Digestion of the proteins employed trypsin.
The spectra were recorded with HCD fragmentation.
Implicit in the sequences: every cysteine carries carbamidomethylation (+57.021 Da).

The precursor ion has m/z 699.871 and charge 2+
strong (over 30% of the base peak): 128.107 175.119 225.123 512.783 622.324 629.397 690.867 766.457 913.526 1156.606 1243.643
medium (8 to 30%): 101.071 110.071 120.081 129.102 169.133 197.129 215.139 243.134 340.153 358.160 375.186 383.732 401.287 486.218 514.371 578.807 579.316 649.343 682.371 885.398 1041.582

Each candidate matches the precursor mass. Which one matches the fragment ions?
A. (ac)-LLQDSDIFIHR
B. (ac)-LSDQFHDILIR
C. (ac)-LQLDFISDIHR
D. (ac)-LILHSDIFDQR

B
How many b and y ions does each candidate match? 3 for A, 15 for B, 3 for C and 3 for D.

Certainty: secure
Peak labels:
mz,ion
175.12,y(1)+
401.29,y(3)+
514.37,y(4)+
629.40,y(5)+
766.46,y(6)+
383.73,y(6)++
913.53,y(7)+
1041.58,y(8)+
1156.61,y(9)+
578.81,y(9)++
1243.64,y(10)+
622.32,y(10)++
243.13,b(2)+
358.16,b(3)+
486.22,b(4)+
512.78,y(8)-NH3++
225.12,b(2)-H2O+
340.15,b(3)-H2O+
128.11,a(1)+
215.14,a(2)+
690.87,parent-H2O++
101.07,Q immonium
110.07,H immonium
120.08,F immonium